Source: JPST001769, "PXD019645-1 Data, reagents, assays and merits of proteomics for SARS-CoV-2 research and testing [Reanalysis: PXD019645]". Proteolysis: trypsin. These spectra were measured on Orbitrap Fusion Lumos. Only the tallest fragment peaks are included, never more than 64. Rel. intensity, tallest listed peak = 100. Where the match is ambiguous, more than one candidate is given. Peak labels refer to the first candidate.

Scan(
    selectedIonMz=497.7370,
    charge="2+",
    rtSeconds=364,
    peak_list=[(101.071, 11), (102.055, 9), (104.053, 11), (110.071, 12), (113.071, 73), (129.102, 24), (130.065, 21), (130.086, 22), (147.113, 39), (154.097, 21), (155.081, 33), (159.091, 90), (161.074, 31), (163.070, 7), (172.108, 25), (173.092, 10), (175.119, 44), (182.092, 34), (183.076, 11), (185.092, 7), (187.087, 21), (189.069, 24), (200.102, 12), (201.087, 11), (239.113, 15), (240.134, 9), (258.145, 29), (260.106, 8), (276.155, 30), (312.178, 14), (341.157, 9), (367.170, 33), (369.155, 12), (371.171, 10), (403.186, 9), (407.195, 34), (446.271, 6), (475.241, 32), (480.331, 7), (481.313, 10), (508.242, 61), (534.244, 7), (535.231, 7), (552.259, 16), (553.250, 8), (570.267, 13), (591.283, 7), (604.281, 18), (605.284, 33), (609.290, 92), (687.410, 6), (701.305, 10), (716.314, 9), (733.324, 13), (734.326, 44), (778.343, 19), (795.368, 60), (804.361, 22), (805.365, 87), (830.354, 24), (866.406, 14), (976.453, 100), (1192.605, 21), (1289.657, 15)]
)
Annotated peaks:
- y1+ +K, 147.113
- y2+ +E, 276.155
- y3+ +M, 407.195
- y4+ +T, 508.242
- y5+ +T, 609.290
- y6+ +W, 795.368
- y7+ +A, 866.406
- b2+ +QA, 200.102
- y1-H2O+, 129.102
- y1-NH3+, 130.086
- y2-H2O+, 258.145
- y5-H2O+, 591.283
- y6-NH3+, 778.343
- b2-H2O+, 182.092
- b2-NH3+, 183.076
- b3-NH3+, 369.155
- b5-H2O+, 570.267
- b6-H2O+, 701.305
- b7-H2O+, 830.354
- a1+, 101.071
- a2+, 172.108
- Imm-E, 102.055
- Imm-M, 104.053
- Imm-W, 159.091
Possible peptides: {"QAWTTMEK": "99%"}
PTMs: none
Neutral mass: 993.459 Da
Order not shown by the fragments: none